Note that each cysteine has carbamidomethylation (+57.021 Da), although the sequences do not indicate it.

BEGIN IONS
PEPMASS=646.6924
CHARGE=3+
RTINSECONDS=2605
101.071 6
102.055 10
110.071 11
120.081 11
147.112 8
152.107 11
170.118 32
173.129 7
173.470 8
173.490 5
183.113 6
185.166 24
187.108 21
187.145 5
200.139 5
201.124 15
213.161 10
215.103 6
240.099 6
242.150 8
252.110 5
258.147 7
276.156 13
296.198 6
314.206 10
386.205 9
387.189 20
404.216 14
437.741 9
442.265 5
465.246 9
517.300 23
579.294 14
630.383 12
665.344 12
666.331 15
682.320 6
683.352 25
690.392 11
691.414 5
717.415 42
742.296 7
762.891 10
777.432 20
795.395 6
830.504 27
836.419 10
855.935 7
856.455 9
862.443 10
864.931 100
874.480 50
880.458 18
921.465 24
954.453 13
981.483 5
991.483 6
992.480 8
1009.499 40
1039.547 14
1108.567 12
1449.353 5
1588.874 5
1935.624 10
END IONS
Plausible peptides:
1. DVIHNSK(hib)EVLSLLQEK, strong, 90%
Molecular formula: C85H144N22O29 | Monoisotopic mass: 1937.0470 Da | Precursor error: +4.3 ppm | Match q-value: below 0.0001 | From protein: Monofunctional C1-tetrahydrofolate synthase, mitochondrial (Mthfd1l, Q3V3R1) | Position in protein: 76-91 | Observed mass: 1937.055 Da | Residues the ladder does not order: D1-V2, I3-H4
Annotated peaks:
mz,ion
101.071,imm(Q)
102.055,imm(E)
110.071,imm(H)
147.112,y1
187.108,a2
215.103,b2
258.147,y2-H2O
276.156,y2
296.198,internal LSL-H2O
314.206,internal LSL
386.205,y3-H2O
387.189,y3-NH3
404.216,y3
442.265,internal SLLQ
465.246,b4
517.300,y4
579.294,b5
630.383,y5
666.331,b6
717.415,y6
830.504,y7
862.443,b7-H2O
880.458,b7
991.483,b8-H2O
992.480,b8-NH3
1009.499,b8
1108.567,b9

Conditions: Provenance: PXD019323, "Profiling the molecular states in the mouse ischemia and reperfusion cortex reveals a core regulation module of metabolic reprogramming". The sample was sourced from Mus musculus. The proteins underwent trypsin digestion. Instrument: Q Exactive Plus; fragmentation: HCD.